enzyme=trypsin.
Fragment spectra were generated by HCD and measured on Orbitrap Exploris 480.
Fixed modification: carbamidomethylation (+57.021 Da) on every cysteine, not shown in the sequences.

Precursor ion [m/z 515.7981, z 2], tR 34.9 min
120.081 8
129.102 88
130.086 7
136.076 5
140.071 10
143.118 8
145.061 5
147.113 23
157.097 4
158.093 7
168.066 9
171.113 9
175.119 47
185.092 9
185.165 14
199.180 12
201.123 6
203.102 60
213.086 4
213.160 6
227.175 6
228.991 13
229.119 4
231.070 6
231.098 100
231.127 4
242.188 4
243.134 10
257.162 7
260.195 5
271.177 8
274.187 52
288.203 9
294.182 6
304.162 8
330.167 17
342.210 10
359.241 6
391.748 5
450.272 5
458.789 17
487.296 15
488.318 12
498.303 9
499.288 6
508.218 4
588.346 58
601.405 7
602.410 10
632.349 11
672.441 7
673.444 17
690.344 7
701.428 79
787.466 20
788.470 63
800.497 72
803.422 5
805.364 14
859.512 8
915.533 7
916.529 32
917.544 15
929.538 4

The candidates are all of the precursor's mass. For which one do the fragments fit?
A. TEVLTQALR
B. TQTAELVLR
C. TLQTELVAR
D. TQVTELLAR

A
The number of matched b and y ions is 10 for A, 3 for B, 3 for C and 3 for D.

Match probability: 99%
Peak labels:
m/z 175.119: y1
m/z 288.203: y2
m/z 359.241: y3
m/z 487.296: y4
m/z 588.346: y5
m/z 701.428: y6
m/z 800.497: y7
m/z 929.538: y8
m/z 231.098: b2
m/z 330.167: b3
m/z 158.093: y1-NH3
m/z 271.177: y2-NH3
m/z 342.210: y3-NH3
m/z 391.748: y7-H2O++
m/z 213.086: b2-H2O
m/z 203.102: a2
m/z 185.165: internal-VL-CO
m/z 201.123: internal-EV-CO
m/z 213.160: internal-VL
m/z 229.119: internal-EV